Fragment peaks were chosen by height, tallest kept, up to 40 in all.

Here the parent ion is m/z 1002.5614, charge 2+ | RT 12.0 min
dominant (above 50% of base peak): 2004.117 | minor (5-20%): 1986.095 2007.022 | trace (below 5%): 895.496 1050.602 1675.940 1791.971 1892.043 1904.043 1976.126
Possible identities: {"VLDNAVTQIRPLQQQ[Ammonia-loss]GIK": 0.10, "VLDNAVTQIRPLQ[Ammonia-loss]QQGIK": 0.10, "VLDNAVTQIRPLQQ[Ammonia-loss]QGIK": 0.10, "VLDN[Ammonia-loss]AVTQIRPLQQQGIK": 0.05}
Ions assigned under the best match: 1050.602 = y9; 1791.971 = y16; 2004.117 = precursor

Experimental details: Enzyme: trypsin. Instrument used: timsTOF Pro. Fragmentation used: CID.